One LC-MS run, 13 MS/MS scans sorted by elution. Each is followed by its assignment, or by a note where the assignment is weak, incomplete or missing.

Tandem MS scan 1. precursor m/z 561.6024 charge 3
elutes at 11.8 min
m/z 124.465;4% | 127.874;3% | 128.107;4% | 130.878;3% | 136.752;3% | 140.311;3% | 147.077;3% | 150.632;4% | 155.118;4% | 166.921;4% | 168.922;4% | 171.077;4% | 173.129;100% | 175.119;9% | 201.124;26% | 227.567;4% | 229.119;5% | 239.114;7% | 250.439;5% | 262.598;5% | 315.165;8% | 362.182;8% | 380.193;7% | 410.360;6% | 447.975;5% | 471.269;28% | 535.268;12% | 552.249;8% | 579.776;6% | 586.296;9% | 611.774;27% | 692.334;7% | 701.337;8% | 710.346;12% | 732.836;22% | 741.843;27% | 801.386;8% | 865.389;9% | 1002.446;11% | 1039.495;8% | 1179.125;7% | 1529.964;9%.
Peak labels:
- 173.129: a2
- 175.119: y1
- 201.124: b2
- 229.119: int(VE)
- 239.114: int(HT)
- 362.182: int(ELH-H2O)
- 380.193: int(ELH)
- 471.269: y5-CH4SO
- 535.268: y5
- 552.249: y10++
- 586.296: y6-CH4SO
- 611.774: y11-H2O++
- 732.836: y13-H2O++
- 741.843: y13++
- 801.386: y8-CH4SO
- 865.389: y8
- 1002.446: y9
- 1039.495: y10-CH4SO
Rank 1: TVELHTHTNDGGVM[Oxidation]R
How sure: probable, 90%
Calculated mass: 1681.7842 Da

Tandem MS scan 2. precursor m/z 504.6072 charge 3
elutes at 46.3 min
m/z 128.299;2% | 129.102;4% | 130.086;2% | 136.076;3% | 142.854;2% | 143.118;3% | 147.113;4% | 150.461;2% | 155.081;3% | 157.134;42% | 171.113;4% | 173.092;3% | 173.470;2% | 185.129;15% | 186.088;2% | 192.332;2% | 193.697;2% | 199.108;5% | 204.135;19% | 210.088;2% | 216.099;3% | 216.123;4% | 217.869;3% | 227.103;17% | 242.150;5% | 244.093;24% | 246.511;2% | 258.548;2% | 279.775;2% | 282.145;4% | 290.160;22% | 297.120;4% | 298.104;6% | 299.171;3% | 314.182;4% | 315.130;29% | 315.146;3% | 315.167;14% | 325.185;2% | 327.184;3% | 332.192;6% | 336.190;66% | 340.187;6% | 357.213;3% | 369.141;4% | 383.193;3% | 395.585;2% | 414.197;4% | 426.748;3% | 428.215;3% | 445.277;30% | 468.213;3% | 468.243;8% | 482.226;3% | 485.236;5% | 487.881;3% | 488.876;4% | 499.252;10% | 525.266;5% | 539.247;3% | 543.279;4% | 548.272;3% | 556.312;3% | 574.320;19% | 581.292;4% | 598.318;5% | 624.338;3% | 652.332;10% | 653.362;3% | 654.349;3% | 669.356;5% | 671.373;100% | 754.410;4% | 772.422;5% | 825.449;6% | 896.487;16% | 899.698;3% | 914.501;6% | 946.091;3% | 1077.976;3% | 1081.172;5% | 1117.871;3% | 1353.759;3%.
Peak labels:
- 129.102: y1-H2O
- 130.086: y1-NH3
- 143.118: int(AV-CO)
- 147.113: y1
- 155.081: int(AT-H2O)
- 157.134: a2
- 171.113: int(AV)
- 173.092: int(AT)
- 185.129: b2
- 186.088: int(QG)
- 199.108: int(TP)
- 204.135: y2
- 216.099: int(NE-CO)
- 227.103: int(PE)
- 242.150: int(LQ)
- 244.093: int(NE)
- 282.145: b3-NH3
- 297.120: int(NEA-H2O)
- 299.171: b3
- 314.182: y3-H2O
- 315.130: int(NEA)
- 315.167: y3-NH3
- 327.184: y6-H2O++
- 332.192: y3
- 336.190: y6++
- 340.187: int(PEL)
- 414.197: int(NEAV)
- 428.215: b4
- 445.277: y4
- 468.243: int(PELQ)
- 482.226: b5-NH3
- 499.252: b5
- 525.266: int(PELQG)
- 556.312: y5-H2O
- 574.320: y5
- 581.292: b6-NH3
- 598.318: b6
- 652.332: b7-NH3
- 653.362: y6-H2O
- 654.349: y6-NH3
- 669.356: b7
- 671.373: y6
- 754.410: y7-H2O
- 772.422: y7
- 825.449: y8-H2O
- 896.487: y9-H2O
- 914.501: y9
Rank 1: ALNEAVAATPELQGK
How sure: secure, 99%
Calculated mass: 1510.7991 Da

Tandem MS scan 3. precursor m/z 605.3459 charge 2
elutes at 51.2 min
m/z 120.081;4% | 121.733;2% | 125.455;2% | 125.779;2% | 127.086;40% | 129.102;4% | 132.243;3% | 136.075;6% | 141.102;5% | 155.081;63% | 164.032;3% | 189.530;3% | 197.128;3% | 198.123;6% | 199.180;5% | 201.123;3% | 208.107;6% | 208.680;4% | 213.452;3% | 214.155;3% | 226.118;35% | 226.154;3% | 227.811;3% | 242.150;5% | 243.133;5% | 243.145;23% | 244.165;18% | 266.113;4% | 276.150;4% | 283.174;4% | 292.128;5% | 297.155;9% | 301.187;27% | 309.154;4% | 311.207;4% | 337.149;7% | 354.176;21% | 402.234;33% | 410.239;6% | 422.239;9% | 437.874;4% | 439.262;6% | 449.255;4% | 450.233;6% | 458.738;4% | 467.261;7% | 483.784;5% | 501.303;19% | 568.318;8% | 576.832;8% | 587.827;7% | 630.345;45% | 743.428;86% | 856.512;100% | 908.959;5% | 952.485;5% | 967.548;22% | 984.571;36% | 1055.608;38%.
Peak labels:
- 127.086: a2
- 129.102: y1-H2O
- 155.081: b2
- 198.123: a3
- 201.123: int(VT)
- 208.107: b3-H2O
- 214.155: int(QL-CO)
- 226.118: b3
- 226.154: y2-H2O
- 242.150: int(QL)
- 243.133: int(IE)
- 244.165: y2
- 283.174: y3-H2O
- 297.155: int(PAQ)
- 301.187: y3
- 337.149: b4-NH3
- 354.176: b4
- 402.234: y4
- 410.239: int(PAQL)
- 439.262: a5
- 450.233: b5-NH3
- 467.261: b5
- 483.784: y9-H2O++
- 501.303: y5
- 568.318: y11-NH3++
- 576.832: y11++
- 630.345: y6
- 743.428: y7
- 856.512: y8
- 967.548: y9-NH3
- 984.571: y9
- 1055.608: y10
Rank 1: GPAQLIEVTGPK
How sure: secure, 99%
Calculated mass: 1208.6765 Da

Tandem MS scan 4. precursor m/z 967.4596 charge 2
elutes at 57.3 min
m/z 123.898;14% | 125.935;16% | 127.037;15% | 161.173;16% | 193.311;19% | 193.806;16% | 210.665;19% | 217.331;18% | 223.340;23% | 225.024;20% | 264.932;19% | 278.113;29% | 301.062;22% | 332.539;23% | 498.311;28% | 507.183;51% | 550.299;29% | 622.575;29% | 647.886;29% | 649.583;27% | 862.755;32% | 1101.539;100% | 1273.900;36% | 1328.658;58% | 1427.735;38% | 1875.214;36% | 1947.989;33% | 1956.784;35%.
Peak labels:
- 278.113: b2
- 507.183: b4
- 550.299: y4
- 1101.539: y9
- 1328.658: y11
- 1427.735: y12
Rank 1: NYNDVQVGDHIEVFER
How sure: probable, 90%
Calculated mass: 1932.8966 Da

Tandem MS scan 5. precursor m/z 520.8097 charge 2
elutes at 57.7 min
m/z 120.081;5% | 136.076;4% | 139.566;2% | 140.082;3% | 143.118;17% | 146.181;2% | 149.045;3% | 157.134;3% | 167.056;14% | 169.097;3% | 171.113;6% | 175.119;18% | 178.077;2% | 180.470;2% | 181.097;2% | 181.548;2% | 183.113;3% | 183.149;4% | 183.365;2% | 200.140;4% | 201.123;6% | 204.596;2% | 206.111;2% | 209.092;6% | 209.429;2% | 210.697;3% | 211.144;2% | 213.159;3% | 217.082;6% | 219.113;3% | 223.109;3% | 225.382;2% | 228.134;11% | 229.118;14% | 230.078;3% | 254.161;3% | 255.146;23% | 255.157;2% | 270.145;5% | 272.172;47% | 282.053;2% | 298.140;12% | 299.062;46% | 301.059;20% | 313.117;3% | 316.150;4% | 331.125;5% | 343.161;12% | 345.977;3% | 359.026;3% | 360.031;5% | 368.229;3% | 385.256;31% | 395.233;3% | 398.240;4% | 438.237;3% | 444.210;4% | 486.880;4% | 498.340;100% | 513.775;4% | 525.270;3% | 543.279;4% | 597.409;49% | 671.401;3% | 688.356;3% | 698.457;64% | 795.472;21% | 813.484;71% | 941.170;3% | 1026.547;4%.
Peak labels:
- 143.118: int(GI-CO)
- 171.113: int(GI)
- 175.119: y1
- 183.113: int(TV-H2O)
- 183.149: int(IP-CO)
- 200.140: a3
- 201.123: int(TV)
- 211.144: int(IP)
- 213.159: int(VI)
- 217.082: int(DT)
- 228.134: b3
- 229.118: int(ID)
- 254.161: y2-H2O
- 255.146: y2-NH3
- 272.172: y2
- 298.140: int(DTV-H2O)
- 316.150: int(DTV)
- 343.161: b4
- 368.229: y3-NH3
- 385.256: y3
- 398.240: y7-H2O++
- 444.210: b5
- 498.340: y4
- 525.270: b6-H2O
- 543.279: b6
- 597.409: y5
- 698.457: y6
- 795.472: y7-H2O
- 813.484: y7
Rank 1: GGIDTVIIPR
How sure: secure, 99%
Calculated mass: 1039.6026 Da

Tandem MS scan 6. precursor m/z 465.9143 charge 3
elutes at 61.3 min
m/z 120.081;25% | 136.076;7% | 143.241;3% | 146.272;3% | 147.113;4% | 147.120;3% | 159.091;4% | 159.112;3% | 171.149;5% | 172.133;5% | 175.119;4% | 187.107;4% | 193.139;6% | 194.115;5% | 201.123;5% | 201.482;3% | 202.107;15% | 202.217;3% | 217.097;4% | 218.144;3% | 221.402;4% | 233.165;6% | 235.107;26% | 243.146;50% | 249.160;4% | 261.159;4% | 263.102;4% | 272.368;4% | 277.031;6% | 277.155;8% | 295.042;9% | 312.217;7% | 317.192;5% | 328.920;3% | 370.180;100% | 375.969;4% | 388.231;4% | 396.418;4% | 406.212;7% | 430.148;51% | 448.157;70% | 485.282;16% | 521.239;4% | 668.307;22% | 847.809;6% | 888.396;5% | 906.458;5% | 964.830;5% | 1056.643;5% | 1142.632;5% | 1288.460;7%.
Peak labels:
- 120.081: immonium F
- 136.076: immonium Y
- 175.119: y1
- 243.146: y5++
- 249.160: a2
- 277.155: b2
- 317.192: y3
- 388.231: y4
- 406.212: b3-H2O
- 485.282: y5
Rank 1: IYFITADSPAAAR
How sure: probable, 90%
Calculated mass: 1394.7194 Da

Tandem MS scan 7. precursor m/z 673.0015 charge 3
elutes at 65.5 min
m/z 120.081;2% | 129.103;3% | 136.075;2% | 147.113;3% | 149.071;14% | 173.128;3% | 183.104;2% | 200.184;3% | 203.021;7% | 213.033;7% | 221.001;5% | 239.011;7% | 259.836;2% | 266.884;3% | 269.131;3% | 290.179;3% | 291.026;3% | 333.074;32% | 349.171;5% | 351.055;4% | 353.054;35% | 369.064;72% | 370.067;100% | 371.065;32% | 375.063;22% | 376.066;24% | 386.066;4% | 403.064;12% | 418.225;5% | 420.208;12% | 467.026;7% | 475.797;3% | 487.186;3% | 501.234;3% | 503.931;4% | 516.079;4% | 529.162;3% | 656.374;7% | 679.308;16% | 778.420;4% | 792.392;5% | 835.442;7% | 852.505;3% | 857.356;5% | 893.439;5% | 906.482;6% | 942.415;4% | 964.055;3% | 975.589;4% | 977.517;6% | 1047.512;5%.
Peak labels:
- 129.103: y1-H2O
- 147.113: y1
- 349.171: y3
- 418.225: b9++
- 420.208: y4
- 679.308: y6
- 778.420: b8
- 792.392: y7
- 835.442: b9
- 893.439: y8
- 906.482: b10
- 977.517: b11
- 1047.512: y10-CH4SO
Rank 1: NAHGLTALGAAM[Oxidation]TLMQASDK
How sure: probable, 90%
Calculated mass: 2015.9768 Da

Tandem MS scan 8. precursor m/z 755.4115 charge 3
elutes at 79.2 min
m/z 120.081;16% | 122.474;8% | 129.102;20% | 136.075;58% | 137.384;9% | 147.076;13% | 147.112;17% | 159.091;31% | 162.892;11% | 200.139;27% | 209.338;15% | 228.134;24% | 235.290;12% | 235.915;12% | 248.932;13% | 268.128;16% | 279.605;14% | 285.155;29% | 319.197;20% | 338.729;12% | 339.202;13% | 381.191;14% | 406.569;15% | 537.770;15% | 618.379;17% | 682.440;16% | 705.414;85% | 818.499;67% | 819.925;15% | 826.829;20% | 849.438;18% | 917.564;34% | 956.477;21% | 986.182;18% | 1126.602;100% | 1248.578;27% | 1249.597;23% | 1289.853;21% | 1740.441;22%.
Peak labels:
- 129.102: y1-H2O
- 136.075: immonium Y
- 147.112: y1
- 200.139: y2-H2O
- 319.197: y3
- 618.379: y6
- 705.414: y7
- 818.499: y8
- 917.564: y9
- 956.477: b8
- 1248.578: b10
Rank 1: VNRLDEQTYEVVLSVTVTAK
How sure: probable, 90%
Calculated mass: 2263.2060 Da

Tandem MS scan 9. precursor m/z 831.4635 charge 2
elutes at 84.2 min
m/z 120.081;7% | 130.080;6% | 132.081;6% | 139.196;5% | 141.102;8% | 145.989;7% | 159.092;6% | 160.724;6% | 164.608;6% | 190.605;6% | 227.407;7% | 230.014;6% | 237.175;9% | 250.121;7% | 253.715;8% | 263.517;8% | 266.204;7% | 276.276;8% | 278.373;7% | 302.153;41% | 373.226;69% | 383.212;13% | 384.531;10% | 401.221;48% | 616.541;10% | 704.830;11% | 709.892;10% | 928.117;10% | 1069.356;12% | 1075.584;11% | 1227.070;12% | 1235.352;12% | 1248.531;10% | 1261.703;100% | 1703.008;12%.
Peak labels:
- 302.153: b2
- 373.226: a3
- 383.212: b3-H2O
- 401.221: b3
- 1261.703: y11
Rank 1: [Acetyl]-MKVPYLLADETIVK
How sure: uncertain, 60%

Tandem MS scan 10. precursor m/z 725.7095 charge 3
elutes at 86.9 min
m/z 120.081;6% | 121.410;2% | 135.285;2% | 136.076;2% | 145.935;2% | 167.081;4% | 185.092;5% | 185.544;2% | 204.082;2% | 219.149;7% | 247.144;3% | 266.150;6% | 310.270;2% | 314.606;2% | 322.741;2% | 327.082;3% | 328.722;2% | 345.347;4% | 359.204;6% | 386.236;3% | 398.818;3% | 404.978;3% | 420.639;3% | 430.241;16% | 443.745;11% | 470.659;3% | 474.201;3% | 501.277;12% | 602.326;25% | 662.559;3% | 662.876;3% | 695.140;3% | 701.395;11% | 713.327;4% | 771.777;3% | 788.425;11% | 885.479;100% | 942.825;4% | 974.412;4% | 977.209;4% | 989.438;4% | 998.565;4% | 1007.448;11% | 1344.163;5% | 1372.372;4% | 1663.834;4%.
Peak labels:
- 120.081: immonium F
- 167.081: int(PS-H2O)
- 185.092: int(PS)
- 219.149: a2
- 247.144: b2
- 359.204: y3
- 430.241: y4
- 474.201: int(PDGGF)
- 501.277: y5
- 602.326: y6
- 701.395: y7
- 713.327: b8-H2O
- 788.425: y8
- 885.479: y9
- 989.438: b10-H2O
- 998.565: y10
- 1007.448: b10
Rank 1: FVGTPDGGFEVALPSVTAASPR
How sure: probable, 90%
Calculated mass: 2174.1008 Da

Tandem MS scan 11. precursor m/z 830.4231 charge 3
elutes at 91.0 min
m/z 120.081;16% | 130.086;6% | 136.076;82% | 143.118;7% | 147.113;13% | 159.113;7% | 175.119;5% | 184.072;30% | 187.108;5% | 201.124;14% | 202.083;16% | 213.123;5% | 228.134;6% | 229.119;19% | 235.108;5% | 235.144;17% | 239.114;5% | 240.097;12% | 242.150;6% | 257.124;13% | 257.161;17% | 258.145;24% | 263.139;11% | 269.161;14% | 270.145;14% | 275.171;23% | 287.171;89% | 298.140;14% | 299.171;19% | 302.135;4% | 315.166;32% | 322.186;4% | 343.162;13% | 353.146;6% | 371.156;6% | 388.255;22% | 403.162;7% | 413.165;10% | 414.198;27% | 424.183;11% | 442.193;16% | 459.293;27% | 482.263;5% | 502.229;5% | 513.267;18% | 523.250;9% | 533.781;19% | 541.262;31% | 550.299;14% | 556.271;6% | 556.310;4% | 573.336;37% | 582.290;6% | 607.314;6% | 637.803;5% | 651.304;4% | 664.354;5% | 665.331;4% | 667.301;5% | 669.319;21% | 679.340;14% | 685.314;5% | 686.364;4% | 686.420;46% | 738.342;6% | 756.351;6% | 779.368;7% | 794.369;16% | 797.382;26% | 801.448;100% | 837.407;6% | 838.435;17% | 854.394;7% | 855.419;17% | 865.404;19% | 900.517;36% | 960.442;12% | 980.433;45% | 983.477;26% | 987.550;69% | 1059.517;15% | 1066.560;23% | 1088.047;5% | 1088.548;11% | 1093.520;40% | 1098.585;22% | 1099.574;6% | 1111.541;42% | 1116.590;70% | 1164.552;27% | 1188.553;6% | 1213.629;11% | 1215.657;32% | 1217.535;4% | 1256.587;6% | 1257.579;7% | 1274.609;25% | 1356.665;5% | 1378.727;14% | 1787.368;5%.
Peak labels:
- 130.086: y1-NH3
- 136.076: immonium Y
- 147.113: y1
- 159.113: int(SV-CO)
- 184.072: b3-H2O
- 187.108: int(SV)
- 201.124: int(VE-CO)
- 202.083: b3
- 228.134: int(VQ)
- 229.119: int(VE)
- 235.144: int(YV-CO)
- 242.150: int(LQ)
- 257.124: int(QQ)
- 257.161: y2-H2O
- 258.145: y2-NH3
- 263.139: int(YV)
- 275.171: y2
- 287.171: y5++
- 299.171: int(AVQ)
- 302.135: int(SVD)
- 315.166: b4
- 343.162: int(DLN)
- 371.156: int(PDGT)
- 388.255: y3
- 414.198: int(DLNA)
- 442.193: int(PDGTA)
- 459.293: y4
- 541.262: int(PDGTAV)
- 556.310: y5-NH3
- 573.336: y5
- 667.301: b8-H2O
- 685.314: b8
- 686.420: y6
- 738.342: b9-H2O
- 756.351: b9
- 801.448: y7
- 837.407: b10-H2O
- 855.419: b10
- 900.517: y8
- 983.477: b11
- 987.550: y9
- 1088.047: y20++
- 1088.548: y20++ iso1
- 1093.520: b12-H2O
- 1098.585: y10-H2O
- 1099.574: y10-NH3
- 1111.541: b12
- 1116.590: y10
- 1215.657: y11
- 1256.587: b13-H2O
- 1257.579: b13-NH3
- 1274.609: b13
- 1378.727: y12
Rank 1: GSGLPDGTAVQQYVESVDLNALQK
How sure: secure, 99%
Calculated mass: 2488.2445 Da

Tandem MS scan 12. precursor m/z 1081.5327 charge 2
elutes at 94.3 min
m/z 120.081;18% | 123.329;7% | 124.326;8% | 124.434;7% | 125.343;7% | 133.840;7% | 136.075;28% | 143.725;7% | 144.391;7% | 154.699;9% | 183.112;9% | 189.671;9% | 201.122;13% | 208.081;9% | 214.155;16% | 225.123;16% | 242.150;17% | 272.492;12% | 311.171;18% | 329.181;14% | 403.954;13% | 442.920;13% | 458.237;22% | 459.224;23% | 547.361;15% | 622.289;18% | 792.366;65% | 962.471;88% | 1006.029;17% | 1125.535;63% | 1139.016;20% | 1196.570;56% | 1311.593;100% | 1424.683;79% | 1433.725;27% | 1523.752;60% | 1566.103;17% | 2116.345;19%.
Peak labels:
- 120.081: immonium F
- 136.075: immonium Y
- 183.112: int(LS-H2O)
- 201.122: int(LS)
- 214.155: a2
- 225.123: b2-NH3
- 242.150: b2
- 311.171: b3-H2O
- 329.181: b3
- 458.237: b4-H2O
- 459.224: b4-NH3
- 622.289: b5-NH3
- 792.366: y8
- 962.471: y10
- 1125.535: y11
- 1196.570: y12
- 1311.593: y13
- 1424.683: y14
- 1523.752: y15
Rank 1: QLSFYVIDAYGIAEATGMGR
How sure: probable, 90%
Calculated mass: 2161.0514 Da

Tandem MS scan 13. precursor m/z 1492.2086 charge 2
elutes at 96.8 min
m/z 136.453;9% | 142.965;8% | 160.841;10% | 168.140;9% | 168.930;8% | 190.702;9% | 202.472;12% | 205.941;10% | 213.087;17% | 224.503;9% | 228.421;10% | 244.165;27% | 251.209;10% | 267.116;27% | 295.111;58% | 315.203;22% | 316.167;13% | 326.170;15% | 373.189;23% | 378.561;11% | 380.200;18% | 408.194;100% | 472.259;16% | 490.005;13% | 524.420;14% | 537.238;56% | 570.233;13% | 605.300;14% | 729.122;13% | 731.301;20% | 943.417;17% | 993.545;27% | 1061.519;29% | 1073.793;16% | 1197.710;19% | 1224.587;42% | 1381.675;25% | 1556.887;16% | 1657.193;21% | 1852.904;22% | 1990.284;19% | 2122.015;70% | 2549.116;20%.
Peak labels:
- 213.087: int(PD)
- 244.165: y2
- 267.116: a2
- 295.111: b2
- 315.203: y3
- 316.167: int(MLA)
- 326.170: int(PDL)
- 373.189: int(PFQ)
- 380.200: a3
- 408.194: b3
- 472.259: int(PFQV)
- 537.238: b4
- 731.301: b6-H2O
- 993.545: y9
- 1061.519: y20++
- 1381.675: y13
- 1852.904: y17
- 2122.015: y20
Rank 1: M[Oxidation]FIEPDLPGDPFQVSDADTMLAYVAPK
How sure: probable, 90%
Calculated mass: 2982.4031 Da

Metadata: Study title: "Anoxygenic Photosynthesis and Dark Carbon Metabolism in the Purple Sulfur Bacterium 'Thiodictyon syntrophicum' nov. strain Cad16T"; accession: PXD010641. Source organism: Candidatus Thiodictyon syntrophicum str. Cad16. Experimental condition: strain: Cad16T; genome: GCA_002813775.1; material: cells from in situ dialysis bag culture; medium: autotrophic Pfennig's medium II; setting: Lake Cadagno chemocline, in situ. Digestion enzyme: trypsin. Fragment spectra were generated by HCD and measured on Q Exactive.